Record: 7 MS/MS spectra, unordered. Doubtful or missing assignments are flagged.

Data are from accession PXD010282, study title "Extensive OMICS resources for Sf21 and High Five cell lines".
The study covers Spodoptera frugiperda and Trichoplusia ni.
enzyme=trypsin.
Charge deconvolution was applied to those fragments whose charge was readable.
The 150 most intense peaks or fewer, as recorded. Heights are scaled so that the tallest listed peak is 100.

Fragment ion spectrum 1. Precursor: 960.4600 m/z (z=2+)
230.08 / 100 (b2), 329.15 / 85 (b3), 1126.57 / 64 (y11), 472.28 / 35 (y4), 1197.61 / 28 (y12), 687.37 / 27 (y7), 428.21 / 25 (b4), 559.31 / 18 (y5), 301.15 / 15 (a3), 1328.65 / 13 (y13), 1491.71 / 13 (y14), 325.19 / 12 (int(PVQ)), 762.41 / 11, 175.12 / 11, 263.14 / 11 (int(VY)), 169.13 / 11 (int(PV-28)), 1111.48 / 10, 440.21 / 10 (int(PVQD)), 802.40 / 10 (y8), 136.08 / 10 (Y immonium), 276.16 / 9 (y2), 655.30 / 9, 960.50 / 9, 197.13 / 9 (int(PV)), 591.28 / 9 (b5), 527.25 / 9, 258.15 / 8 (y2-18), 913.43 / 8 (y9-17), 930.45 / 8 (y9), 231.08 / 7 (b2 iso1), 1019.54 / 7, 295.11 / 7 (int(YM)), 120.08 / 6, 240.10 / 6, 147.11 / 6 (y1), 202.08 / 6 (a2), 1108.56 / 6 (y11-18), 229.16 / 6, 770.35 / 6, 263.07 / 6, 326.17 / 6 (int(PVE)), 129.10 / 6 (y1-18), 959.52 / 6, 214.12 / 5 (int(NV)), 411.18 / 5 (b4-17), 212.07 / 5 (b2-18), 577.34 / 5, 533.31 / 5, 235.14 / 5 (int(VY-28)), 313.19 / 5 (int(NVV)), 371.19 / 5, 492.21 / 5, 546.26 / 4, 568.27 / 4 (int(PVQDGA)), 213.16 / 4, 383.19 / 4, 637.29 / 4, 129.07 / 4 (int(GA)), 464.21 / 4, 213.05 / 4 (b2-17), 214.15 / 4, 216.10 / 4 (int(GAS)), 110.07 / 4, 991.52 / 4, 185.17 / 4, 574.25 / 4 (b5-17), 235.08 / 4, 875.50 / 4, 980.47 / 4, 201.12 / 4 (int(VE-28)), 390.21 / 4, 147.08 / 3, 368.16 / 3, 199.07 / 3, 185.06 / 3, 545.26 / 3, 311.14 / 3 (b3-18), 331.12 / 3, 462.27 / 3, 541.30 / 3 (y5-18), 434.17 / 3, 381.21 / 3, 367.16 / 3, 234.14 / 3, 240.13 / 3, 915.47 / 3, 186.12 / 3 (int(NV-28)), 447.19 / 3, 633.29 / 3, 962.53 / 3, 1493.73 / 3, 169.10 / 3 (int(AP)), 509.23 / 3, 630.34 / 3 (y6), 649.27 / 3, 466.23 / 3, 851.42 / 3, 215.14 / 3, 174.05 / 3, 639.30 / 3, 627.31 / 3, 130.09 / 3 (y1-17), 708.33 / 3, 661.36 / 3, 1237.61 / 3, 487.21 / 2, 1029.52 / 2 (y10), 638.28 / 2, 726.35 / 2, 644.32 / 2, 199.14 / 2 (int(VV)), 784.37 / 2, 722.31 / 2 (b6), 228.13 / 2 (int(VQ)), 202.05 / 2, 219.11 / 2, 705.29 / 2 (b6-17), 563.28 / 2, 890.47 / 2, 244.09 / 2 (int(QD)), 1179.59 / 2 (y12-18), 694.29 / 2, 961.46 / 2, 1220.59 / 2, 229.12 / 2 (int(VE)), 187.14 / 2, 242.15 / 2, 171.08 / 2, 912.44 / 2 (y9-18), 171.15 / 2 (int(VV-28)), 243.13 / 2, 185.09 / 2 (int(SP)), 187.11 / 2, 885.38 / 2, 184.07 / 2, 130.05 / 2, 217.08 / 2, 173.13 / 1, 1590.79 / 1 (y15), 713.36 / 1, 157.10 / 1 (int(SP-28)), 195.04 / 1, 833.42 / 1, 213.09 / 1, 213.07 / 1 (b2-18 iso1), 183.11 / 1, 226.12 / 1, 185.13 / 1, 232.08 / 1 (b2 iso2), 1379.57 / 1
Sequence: DNVVYMAPVQDGASPVEK picked at isotope +1 (prob. 90%)
Chemical formula: C83H131N21O29S; Calculated monoisotopic mass: 1917.9142 Da; Order not fixed by the main ion series: D1-N2, P15-V16

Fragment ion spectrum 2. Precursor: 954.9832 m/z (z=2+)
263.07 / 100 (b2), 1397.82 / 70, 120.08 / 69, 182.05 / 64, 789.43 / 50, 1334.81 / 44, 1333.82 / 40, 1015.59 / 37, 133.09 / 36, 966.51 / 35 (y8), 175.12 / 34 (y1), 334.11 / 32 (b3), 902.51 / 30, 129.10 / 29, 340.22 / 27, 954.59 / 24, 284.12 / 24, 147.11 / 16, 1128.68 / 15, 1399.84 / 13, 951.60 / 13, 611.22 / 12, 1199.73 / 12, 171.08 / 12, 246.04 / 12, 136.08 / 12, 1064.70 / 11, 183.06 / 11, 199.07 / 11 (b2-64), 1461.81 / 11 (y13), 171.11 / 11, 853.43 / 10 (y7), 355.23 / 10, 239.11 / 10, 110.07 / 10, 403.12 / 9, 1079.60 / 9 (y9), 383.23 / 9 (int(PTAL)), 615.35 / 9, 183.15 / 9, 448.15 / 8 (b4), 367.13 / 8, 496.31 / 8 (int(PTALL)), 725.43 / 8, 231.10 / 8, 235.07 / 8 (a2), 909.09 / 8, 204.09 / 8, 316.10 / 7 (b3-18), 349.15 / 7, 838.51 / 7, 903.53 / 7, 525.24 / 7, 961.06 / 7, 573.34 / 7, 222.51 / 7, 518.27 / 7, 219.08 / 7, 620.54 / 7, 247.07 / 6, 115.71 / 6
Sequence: DM[+15.9949]ANPTALLLSAIM[+31.9898]MLR (prob. 20%); else DM[+15.9949]ANPTALLLSAIMM[+31.9898]LR (prob. 15%)
The site of the modification is ambiguous.

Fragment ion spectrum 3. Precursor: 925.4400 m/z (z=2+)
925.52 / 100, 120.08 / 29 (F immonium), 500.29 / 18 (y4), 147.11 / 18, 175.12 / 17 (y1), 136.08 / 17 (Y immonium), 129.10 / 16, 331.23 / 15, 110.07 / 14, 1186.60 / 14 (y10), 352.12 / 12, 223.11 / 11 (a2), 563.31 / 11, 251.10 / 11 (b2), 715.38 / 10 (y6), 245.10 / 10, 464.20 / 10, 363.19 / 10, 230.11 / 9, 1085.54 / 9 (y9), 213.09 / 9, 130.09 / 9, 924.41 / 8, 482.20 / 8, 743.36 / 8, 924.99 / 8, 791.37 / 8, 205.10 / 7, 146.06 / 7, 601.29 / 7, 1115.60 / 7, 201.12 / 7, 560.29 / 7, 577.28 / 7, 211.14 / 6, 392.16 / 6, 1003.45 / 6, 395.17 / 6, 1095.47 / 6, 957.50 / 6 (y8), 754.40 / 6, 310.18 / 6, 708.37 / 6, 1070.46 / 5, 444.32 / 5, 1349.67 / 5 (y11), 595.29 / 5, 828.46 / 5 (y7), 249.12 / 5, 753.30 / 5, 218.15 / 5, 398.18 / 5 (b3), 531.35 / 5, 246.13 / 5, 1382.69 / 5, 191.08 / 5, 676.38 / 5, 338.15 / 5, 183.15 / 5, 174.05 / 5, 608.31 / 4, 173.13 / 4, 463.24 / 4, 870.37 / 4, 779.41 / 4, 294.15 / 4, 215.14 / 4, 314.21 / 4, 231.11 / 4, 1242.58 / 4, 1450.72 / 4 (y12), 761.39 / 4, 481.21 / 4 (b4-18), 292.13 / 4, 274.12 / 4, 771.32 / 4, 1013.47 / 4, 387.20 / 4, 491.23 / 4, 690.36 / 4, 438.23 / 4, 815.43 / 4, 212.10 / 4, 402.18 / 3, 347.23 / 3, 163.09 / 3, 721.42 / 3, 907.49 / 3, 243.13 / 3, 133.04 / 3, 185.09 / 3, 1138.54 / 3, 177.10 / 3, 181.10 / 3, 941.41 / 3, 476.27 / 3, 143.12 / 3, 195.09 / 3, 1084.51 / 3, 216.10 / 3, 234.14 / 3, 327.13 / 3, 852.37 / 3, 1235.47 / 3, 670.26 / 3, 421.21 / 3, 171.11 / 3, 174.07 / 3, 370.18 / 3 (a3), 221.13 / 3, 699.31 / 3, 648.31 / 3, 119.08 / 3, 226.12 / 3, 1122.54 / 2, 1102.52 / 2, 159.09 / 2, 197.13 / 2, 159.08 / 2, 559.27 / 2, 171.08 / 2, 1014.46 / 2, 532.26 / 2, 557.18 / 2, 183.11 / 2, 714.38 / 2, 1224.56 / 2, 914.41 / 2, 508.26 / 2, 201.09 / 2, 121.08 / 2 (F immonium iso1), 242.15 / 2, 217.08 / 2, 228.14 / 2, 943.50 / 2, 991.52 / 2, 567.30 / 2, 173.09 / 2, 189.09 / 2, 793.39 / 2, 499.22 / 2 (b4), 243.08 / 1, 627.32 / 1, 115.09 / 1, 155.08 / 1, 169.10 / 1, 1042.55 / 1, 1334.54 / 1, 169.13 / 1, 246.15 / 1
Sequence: SYFTYTQELSQPLDR picked at isotope +2 (prob. 90%)
Chemical formula: C83H122N20O28; Calculated monoisotopic mass: 1846.8737 Da; Order not fixed by the main ion series: S1-Y2, S10-Q11, P12-D14

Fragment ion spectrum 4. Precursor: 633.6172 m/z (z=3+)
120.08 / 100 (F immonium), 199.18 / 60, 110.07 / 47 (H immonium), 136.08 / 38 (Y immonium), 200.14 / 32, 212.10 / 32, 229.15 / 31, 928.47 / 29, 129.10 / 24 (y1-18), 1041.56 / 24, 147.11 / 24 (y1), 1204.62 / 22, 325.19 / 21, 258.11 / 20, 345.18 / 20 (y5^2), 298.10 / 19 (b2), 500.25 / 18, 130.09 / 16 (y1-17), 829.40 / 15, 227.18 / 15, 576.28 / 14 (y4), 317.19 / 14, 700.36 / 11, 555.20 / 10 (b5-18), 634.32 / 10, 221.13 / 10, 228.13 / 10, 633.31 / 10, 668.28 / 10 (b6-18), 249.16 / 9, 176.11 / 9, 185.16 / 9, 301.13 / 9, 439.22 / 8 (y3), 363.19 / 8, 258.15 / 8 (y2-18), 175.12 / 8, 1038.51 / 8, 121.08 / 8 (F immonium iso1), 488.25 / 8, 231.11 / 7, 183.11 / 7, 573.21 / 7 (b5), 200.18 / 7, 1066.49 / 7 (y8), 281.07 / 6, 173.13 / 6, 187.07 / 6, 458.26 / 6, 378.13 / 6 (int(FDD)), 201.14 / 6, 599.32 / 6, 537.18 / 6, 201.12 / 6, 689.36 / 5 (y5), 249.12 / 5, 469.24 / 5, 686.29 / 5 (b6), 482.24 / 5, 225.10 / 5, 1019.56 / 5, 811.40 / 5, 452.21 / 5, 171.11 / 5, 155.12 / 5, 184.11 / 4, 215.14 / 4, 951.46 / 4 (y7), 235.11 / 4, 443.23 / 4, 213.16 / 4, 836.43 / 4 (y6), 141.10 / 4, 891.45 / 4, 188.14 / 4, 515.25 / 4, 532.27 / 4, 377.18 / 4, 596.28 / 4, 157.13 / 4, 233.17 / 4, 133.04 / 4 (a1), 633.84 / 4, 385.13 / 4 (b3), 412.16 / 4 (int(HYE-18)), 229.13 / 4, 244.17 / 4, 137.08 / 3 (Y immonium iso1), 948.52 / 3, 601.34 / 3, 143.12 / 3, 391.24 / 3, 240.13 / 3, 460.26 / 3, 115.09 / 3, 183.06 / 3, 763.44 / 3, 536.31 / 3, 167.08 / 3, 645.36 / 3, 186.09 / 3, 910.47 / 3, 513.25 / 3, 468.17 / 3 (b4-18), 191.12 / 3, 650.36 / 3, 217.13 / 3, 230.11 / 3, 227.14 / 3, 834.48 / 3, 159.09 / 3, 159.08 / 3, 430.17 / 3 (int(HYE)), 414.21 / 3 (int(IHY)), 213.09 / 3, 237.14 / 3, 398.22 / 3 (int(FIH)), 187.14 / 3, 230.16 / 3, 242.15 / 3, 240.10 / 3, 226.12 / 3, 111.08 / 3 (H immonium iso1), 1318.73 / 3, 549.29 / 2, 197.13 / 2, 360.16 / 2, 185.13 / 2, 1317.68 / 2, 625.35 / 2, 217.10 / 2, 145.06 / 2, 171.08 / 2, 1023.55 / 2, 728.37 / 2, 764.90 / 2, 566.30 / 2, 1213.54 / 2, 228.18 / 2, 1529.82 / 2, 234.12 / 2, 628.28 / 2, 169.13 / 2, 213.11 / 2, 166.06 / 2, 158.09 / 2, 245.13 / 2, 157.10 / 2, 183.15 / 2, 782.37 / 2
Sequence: C[+57.0215]HSTSIFDDFIHYEK (prob. 99%)
Chemical formula: C85H119N21O27S; Calculated monoisotopic mass: 1897.8305 Da; Precursor error: -0.4 ppm; Order not fixed by the main ion series: C1-H2, T4-S5, Y13-E14

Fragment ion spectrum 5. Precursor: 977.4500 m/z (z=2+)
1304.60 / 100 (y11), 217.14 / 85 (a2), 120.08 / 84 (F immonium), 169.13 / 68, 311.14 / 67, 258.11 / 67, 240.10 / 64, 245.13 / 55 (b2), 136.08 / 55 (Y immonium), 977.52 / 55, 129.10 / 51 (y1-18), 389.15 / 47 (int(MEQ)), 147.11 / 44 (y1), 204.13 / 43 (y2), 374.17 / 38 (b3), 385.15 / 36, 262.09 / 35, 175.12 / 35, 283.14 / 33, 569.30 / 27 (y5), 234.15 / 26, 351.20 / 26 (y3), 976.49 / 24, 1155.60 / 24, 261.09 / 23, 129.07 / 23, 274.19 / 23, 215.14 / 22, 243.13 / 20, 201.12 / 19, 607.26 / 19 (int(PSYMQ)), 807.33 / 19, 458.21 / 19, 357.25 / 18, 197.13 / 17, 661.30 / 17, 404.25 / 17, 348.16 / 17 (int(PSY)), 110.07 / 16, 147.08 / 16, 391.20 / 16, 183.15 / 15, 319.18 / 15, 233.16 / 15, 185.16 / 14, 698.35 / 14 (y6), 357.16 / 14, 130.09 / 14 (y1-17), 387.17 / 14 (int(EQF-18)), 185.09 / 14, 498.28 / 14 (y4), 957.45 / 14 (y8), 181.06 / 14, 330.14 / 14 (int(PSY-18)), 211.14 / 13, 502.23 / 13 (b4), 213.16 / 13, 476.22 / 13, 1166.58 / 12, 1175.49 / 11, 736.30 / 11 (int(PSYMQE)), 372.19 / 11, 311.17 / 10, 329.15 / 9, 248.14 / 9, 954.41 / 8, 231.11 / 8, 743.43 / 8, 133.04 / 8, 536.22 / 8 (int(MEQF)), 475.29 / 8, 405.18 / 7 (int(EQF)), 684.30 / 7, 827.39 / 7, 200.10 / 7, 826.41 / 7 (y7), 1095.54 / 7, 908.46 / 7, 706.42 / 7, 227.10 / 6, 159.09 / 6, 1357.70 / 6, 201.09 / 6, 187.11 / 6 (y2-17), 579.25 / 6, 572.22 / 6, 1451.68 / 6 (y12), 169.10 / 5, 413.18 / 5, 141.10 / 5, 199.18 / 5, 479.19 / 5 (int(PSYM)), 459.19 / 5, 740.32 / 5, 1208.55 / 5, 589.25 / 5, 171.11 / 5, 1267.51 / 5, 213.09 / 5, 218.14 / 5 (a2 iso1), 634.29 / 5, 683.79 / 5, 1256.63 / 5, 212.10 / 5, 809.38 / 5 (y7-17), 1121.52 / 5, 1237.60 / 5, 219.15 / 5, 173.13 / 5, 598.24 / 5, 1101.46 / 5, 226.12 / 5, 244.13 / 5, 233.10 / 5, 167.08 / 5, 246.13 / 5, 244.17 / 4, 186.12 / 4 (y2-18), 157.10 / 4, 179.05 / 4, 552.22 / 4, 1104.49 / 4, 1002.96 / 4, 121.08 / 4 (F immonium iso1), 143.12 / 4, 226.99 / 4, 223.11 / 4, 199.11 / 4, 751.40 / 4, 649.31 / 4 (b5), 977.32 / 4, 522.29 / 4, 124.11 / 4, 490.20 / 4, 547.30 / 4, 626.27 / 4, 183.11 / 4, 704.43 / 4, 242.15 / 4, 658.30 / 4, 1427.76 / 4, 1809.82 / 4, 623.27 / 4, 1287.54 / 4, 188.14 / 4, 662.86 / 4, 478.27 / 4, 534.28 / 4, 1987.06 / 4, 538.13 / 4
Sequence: LMEQFPSYMQEAFFGK picked at isotope +1 (prob. 99%)
Chemical formula: C91H129N19O25S2; Calculated monoisotopic mass: 1951.8848 Da; Order not fixed by the main ion series: L1-M2, P6-Y8

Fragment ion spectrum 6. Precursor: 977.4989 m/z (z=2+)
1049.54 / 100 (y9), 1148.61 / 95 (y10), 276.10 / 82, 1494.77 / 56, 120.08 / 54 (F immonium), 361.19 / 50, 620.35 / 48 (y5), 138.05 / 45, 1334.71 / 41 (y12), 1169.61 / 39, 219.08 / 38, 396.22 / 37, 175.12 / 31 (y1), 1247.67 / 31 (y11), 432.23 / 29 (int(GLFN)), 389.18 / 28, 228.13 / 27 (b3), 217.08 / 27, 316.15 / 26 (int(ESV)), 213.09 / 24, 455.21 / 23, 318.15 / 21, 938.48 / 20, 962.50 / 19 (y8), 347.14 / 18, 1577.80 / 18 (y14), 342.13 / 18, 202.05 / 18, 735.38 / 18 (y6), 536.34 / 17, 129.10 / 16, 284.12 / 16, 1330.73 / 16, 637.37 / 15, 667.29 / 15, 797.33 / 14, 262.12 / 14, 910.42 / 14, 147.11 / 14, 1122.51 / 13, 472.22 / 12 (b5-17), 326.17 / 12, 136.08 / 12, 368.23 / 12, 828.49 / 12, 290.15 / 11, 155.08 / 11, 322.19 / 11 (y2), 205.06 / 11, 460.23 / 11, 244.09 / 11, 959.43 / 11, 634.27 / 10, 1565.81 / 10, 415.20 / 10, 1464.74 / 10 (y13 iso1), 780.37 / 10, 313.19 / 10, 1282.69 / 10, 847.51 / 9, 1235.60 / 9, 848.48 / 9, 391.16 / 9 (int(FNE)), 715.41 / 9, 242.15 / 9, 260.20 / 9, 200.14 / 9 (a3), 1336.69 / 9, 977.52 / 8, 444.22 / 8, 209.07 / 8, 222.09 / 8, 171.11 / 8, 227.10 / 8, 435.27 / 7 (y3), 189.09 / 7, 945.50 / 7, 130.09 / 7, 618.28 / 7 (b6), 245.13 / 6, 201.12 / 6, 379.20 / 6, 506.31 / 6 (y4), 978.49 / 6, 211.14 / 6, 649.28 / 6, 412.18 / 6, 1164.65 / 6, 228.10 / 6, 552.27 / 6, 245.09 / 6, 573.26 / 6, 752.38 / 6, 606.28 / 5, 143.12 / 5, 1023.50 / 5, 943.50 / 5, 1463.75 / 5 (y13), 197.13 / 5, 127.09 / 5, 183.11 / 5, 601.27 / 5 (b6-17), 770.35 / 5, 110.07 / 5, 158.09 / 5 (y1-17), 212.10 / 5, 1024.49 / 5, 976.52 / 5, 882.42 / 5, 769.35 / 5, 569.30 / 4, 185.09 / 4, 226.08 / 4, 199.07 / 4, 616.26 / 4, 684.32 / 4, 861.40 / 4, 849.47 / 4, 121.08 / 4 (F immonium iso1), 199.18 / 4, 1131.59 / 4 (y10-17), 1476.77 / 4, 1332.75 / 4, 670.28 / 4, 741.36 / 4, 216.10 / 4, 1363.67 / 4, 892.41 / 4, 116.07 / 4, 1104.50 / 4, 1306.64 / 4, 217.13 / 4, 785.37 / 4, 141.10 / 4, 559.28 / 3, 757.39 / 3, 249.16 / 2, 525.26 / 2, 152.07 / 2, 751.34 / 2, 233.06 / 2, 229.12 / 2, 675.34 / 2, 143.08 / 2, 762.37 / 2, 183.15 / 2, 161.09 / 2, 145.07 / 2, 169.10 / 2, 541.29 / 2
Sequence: GGLFNESVVSNIDNALFR picked at isotope +2 (prob. 99%)
Chemical formula: C86H134N24O28; Calculated monoisotopic mass: 1950.9799 Da; Order not fixed by the main ion series: G1-L3, N11-I12

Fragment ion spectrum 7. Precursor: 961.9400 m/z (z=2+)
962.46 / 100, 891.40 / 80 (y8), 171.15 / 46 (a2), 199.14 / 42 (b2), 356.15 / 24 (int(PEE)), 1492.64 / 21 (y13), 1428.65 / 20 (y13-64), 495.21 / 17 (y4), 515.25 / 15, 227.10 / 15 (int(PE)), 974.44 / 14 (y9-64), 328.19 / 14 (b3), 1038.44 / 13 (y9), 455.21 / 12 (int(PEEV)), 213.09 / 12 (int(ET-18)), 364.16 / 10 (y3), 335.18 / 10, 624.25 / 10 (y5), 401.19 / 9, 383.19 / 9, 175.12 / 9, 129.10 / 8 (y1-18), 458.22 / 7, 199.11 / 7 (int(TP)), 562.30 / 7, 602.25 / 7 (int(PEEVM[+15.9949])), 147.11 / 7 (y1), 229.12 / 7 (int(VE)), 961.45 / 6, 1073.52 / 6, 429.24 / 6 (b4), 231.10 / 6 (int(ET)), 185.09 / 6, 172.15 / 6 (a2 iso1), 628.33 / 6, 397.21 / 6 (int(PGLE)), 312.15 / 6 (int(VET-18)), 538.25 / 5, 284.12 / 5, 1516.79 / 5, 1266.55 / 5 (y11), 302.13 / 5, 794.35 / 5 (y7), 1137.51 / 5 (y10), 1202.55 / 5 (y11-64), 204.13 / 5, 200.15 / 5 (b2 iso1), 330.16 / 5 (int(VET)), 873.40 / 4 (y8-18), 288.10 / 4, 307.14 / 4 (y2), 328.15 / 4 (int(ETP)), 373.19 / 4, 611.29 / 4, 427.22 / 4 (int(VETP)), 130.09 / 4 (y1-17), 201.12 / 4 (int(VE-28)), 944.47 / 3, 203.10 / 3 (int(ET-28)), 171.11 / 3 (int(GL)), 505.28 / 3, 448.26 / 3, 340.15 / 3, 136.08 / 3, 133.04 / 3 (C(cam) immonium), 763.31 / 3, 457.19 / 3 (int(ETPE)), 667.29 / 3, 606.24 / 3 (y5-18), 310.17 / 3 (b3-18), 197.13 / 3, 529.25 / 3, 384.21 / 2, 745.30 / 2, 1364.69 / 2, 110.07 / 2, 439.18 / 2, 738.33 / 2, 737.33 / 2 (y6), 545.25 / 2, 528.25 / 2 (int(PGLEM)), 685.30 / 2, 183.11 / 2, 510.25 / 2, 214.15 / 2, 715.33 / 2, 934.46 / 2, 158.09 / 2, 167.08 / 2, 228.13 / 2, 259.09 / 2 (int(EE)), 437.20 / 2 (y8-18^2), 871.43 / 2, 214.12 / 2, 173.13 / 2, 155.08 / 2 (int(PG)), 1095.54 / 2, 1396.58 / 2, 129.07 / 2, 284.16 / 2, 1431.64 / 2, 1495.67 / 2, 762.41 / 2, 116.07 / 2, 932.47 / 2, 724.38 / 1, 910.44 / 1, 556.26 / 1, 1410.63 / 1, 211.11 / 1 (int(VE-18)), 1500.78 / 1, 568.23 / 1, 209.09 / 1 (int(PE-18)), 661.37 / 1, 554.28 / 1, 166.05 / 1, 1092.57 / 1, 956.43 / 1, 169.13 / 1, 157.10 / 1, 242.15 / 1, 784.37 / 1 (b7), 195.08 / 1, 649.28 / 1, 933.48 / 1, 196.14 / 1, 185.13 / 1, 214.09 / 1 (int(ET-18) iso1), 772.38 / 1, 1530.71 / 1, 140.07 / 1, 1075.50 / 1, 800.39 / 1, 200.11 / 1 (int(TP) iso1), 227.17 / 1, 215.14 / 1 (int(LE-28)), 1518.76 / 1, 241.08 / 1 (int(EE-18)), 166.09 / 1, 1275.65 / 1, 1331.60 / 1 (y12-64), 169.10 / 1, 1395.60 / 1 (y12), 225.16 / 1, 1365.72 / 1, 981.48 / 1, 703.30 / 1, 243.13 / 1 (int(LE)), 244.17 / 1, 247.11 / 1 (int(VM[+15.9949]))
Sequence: VVETPEEVM[+15.9949]PGLEMGC[+57.0215]K picked at isotope +2 (prob. 99%)
Chemical formula: C80H133N19O29S3; Calculated monoisotopic mass: 1919.8679 Da; Order not fixed by the main ion series: none